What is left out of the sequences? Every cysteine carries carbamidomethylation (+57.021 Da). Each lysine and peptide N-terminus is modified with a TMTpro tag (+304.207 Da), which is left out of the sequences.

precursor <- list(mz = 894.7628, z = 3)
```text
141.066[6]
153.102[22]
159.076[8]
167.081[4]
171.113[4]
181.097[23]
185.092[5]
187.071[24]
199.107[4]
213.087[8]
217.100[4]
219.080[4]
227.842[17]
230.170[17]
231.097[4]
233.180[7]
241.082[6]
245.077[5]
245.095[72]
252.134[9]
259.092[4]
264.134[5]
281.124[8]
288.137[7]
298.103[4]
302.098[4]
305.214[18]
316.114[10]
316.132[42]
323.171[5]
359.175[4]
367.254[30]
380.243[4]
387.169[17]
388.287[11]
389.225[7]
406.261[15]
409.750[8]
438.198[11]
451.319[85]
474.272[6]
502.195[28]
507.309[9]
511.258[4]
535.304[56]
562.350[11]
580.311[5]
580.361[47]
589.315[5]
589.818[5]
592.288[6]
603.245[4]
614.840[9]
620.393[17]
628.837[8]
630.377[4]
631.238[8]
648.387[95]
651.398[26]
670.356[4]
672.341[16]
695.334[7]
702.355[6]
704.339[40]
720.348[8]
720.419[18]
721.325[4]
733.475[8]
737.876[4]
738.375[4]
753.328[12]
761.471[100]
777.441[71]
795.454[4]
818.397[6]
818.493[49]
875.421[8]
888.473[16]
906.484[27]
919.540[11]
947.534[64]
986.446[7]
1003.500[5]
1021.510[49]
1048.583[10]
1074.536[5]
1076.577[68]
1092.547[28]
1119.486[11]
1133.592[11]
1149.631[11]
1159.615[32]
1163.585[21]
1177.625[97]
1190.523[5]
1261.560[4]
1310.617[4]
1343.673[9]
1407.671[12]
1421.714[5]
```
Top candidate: TELLGEETPM[Oxidation]AADEGS[Phospho]AEK
Confidence in the match: 0.99
Not ruled out: none
Elemental formula: C97[13C]14H183N22[15N]4O45PS; Calculated mass: 2681.2640 Da; Precursor mass error: +1.0 ppm; Explained intensity: 82%; Organism: Homo sapiens; Observed mass: 2681.267 Da; Stretches of unproven order: P9-M10, D13-E14
Fragment matches:
mz,ion
761.471,b4
1177.625,b8
648.387,b3
451.319,y1
245.095,int. PM[Oxidation]
777.441,y5-H3PO4
1076.577,b7
947.534,b6
535.304,b2
818.493,b5
1021.510,y7-H3PO4
580.361,y2
316.132,int. PM[Oxidation]A
704.339,y11-H3PO4^2
1159.615,b8-H2O
1092.547,y8-H3PO4
502.195,int. PM[Oxidation]AAD
906.484,y6-H3PO4
651.398,y3
187.071,int. GE
181.097,int. TP-H2O
1163.585,y9-H3PO4
305.214,whole tag
720.419,y4-H3PO4
387.169,int. PM[Oxidation]AA
620.393,a3
406.261,b1
753.328,y11^2
1407.671,y11-H3PO4
919.540,a6
1149.631,a8
562.350,y2-H2O
1119.486,y7
1048.583,a7
316.114,int. GEE
507.309,a2
875.421,y5
733.475,a4
631.238,int. PM[Oxidation]AADE
159.076,int. GE-CO
213.087,int. ET-H2O
389.225,y5-H3PO4^2
986.446,y6-H2O
818.397,y4
241.082,int. EE-H2O
1190.523,y8
245.077,int. DE
1421.714,b10
1261.560,y9
721.325,y11-CH4SO^2
511.258,y7-H3PO4^2
231.097,int. ET
630.377,b3-H2O
219.080,int. M[Oxidation]A
302.098,int. DEG
171.113,int. LG
1310.617,y10-H3PO4
298.103,int. GEE-H2O
217.100,int. PM[Oxidation]-CO
199.107,int. TP
259.092,int. EE

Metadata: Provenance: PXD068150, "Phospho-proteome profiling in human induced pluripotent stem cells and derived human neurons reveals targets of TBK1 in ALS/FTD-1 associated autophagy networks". The sample is from Homo sapiens. Experimental condition: method: TMTpro 18-plex, Orbitrap HCD MS2. Proteins were digested with trypsin. The fragments were produced by HCD.